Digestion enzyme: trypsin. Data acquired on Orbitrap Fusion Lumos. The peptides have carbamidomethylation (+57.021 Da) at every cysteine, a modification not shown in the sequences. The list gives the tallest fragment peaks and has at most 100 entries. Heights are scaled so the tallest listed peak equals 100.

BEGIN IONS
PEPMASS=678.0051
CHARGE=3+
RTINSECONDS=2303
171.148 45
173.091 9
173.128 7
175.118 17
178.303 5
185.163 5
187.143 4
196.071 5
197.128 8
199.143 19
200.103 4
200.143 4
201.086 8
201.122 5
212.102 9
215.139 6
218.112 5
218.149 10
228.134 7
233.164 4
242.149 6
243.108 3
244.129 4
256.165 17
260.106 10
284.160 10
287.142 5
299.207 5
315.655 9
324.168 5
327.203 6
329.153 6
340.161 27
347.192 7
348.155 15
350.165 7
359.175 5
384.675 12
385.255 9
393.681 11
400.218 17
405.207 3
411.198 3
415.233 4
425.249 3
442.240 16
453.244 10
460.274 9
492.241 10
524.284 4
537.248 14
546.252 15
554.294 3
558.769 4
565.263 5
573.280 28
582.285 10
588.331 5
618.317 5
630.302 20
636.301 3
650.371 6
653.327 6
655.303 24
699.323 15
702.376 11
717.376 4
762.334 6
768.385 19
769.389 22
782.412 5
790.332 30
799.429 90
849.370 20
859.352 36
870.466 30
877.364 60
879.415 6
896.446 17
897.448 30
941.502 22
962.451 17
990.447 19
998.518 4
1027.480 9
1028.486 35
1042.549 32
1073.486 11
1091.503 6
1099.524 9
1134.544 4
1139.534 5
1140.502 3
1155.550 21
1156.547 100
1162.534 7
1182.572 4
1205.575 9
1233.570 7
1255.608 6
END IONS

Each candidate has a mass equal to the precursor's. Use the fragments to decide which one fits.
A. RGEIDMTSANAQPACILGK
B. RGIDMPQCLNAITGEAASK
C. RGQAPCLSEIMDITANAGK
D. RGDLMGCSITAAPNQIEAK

Choice D (RGDLMGCSITAAPNQIEAK). For the b and y ions, the match counts are 0 for A, 3 for B, 1 for C and 23 for D.

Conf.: 99%
Peak labels: 218.149 = y(2) | 347.192 = y(3) | 460.274 = y(4) | 588.331 = y(5) | 702.376 = y(6) | 799.429 = y(7) | 400.218 = y(7)++ | 870.466 = y(8) | 941.502 = y(9) | 1042.549 = y(10) | 329.153 = b(3) | 442.240 = b(4) | 573.280 = b(5) | 287.142 = b(5)++ | 630.302 = b(6) | 315.655 = b(6)++ | 790.332 = b(7) | 877.364 = b(8) | 990.447 = b(9) | 1091.503 = b(10) | 546.252 = b(10)++ | 1162.534 = b(11) | 1233.570 = b(12) | 201.122 = y(2)-NH3 | 859.352 = b(8)-H2O | 1073.486 = b(10)-H2O | 537.248 = b(10)-H2O++ | 762.334 = a(7) | 849.370 = a(8) | 962.451 = a(9) | 1205.575 = a(12) | 173.091 = internal TA | 187.143 = internal IT-CO | 197.128 = internal IT-H2O | 201.086 = internal EA | 212.102 = internal PN | 215.139 = internal IT | 242.149 = internal QI | 243.108 = internal NQ | 244.129 = internal TAA | 340.161 = internal PNQ | 411.198 = internal APNQ | 453.244 = internal PNQI | 582.285 = internal PNQIE | 653.327 = internal PNQIEA
Likely also present: VVGAMQLYSTER/2 at m/z 677.35, with 175.118 = y(1) | 199.143 = b(2) | 256.165 = b(3) | 327.203 = b(4) | 405.207 = y(3) | 492.241 = y(4) | 655.303 = y(5) | 768.385 = y(6) | 896.446 = y(7) | 1027.480 = y(8) | 1155.550 = y(10)